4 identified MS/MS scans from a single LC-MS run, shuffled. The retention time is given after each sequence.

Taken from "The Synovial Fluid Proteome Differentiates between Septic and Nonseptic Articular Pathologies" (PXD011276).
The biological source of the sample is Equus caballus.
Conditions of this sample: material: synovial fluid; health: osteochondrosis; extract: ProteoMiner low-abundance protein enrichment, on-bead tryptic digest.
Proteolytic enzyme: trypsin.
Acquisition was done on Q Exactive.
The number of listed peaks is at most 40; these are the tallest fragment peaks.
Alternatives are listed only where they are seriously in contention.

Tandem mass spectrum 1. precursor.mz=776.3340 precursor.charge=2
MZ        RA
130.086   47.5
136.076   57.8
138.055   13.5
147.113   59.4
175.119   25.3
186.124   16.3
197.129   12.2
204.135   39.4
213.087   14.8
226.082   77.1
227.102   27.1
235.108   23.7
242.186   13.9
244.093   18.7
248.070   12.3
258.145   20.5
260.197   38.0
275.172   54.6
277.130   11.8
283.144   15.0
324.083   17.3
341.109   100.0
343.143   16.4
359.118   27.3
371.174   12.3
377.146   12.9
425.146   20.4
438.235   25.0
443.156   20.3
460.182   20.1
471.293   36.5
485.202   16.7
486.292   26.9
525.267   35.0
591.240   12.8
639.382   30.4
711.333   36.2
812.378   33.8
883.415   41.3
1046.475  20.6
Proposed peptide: ENDFYATGESYAGK, firm, 99%
Matched peaks: 130.086 (y1-NH3); 136.076 (immonium Y); 147.113 (y1); 186.124 (y2-H2O); 204.135 (y2); 226.082 (b2-H2O); 235.108 (YA internal); 244.093 (b2); 258.145 (y3-NH3); 275.172 (y3); 341.109 (b3-H2O); 359.118 (b3); 377.146 (NDF internal); 438.235 (y4); 525.267 (y5); 711.333 (y7); 812.378 (y8); 883.415 (y9); 1046.475 (y10)
RT (min): 35.4

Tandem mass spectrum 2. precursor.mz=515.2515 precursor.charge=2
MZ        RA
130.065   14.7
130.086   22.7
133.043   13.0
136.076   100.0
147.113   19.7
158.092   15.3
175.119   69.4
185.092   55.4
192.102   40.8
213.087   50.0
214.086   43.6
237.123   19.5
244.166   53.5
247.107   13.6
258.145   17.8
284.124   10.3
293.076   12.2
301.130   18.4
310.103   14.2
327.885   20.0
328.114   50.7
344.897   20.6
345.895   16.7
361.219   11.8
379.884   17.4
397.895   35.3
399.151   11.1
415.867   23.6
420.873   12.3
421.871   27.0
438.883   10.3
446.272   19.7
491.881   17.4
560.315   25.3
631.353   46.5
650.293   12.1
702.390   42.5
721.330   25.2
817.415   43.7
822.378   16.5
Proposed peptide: DPDAANSAIR, firm, 99%
Matched peaks: 158.092 (y1-NH3); 175.119 (y1); 185.092 (a2); 213.087 (b2); 284.124 (PDA internal); 310.103 (b3-H2O); 328.114 (b3); 399.151 (b4); 446.272 (y4); 560.315 (y5); 631.353 (y6); 702.390 (y7); 817.415 (y8)
RT (min): 21.2

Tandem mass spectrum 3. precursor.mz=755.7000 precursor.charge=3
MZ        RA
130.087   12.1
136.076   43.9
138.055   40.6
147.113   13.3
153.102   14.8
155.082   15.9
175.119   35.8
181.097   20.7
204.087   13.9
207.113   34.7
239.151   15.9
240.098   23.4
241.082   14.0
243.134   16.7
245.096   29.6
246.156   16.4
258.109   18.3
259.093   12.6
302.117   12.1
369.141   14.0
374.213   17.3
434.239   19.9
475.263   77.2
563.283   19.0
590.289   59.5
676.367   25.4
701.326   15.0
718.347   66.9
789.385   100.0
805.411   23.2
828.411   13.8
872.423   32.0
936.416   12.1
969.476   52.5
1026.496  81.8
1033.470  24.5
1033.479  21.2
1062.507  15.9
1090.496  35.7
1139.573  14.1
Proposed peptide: AYKAELEEQLGPM[+15.9949]AQDTQAR, firm, 99%
Matched peaks: 136.076 (immonium Y); 155.082 (GP internal); 175.119 (y1); 207.113 (a2); 240.098 (EQ-H2O internal); 241.082 (EE-H2O internal); 243.134 (EL internal); 245.096 (PM[+15.9949] internal); 246.156 (y2); 258.109 (EQ internal); 259.093 (EE internal); 302.117 (GPM[+15.9949] internal); 374.213 (y3); 434.239 (b4); 475.263 (y4); 563.283 (b5); 590.289 (y5); 676.367 (b6); 701.326 (y6-NH3); 718.347 (y6); 789.385 (y7); 805.411 (b7); 872.423 (y8-CH4SO); 936.416 (y8); 969.476 (y9-CH4SO); 1026.496 (y10-CH4SO); 1033.470 (y9); 1062.507 (b9); 1090.496 (y10); 1139.573 (y11-CH4SO)
RT (min): 31.9

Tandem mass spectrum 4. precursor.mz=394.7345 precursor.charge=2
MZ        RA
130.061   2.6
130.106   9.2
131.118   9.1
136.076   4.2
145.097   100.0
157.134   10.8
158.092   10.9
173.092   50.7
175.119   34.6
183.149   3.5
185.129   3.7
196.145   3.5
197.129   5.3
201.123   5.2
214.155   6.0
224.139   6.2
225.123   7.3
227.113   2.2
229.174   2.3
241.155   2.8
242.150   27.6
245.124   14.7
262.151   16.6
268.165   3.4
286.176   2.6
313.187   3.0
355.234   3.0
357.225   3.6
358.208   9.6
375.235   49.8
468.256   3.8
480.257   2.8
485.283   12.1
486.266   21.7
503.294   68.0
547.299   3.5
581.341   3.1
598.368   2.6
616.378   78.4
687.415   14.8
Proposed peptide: TALQLSR, firm, 99%
Matched peaks: 145.097 (a2); 157.134 (AL-CO internal); 158.092 (y1-NH3); 173.092 (b2); 175.119 (y1); 185.129 (AL internal); 201.123 (LS internal); 214.155 (LQ-CO internal); 242.150 (LQ internal); 245.124 (y2-NH3); 262.151 (y2); 268.165 (b3-H2O); 286.176 (b3); 313.187 (ALQ internal); 355.234 (LQL internal); 357.225 (y3-H2O); 358.208 (y3-NH3); 375.235 (y3); 485.283 (y4-H2O); 486.266 (y4-NH3); 503.294 (y4); 598.368 (y5-H2O); 616.378 (y5); 687.415 (y6)
RT (min): 24.8